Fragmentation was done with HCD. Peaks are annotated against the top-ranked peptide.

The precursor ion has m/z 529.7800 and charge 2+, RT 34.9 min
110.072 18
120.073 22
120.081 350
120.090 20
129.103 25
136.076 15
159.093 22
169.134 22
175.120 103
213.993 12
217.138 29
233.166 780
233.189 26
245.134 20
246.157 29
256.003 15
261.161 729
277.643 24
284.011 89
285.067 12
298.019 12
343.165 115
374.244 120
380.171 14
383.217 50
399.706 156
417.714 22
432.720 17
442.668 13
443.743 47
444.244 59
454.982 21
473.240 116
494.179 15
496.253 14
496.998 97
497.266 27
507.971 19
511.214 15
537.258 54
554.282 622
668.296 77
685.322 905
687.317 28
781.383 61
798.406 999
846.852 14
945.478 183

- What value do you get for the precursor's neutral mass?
  It is 1057.545 Da, since (m/z − 1.00728) × 2 gives that value.

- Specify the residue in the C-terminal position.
  That is arginine (R).

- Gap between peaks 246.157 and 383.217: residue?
  The spacing of 137.060 matches histidine (H), whose residue mass is 137.059.

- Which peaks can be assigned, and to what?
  {"175.120": "y1 +R", "246.157": "y2 +A", "383.217": "y3 +H", "497.266": "y4 +N", "554.282": "y5 +G", "277.643": "y5++", "685.322": "y6 +M", "343.165": "y6++", "798.406": "y7 +I", "399.706": "y7++", "945.478": "y8 +F", "473.240": "y8++", "261.161": "b2 +IF", "374.244": "b3 +I", "537.258": "y5-NH3", "668.296": "y6-NH3", "781.383": "y7-NH3", "233.166": "a2", "217.138": "internal IM-CO", "245.134": "internal IM", "380.171": "internal GNHA", "110.072": "imm. H", "120.081": "imm. F"}

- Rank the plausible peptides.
  IFIMGNHAR
Est. probability: 90%

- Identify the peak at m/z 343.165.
  Peak at m/z 343.165, assigned y6++: the last 6 residues (MGNHAR), charge 2+.

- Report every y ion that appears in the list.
  y1, y2, y3, y4, y5, y6, y7 and y8.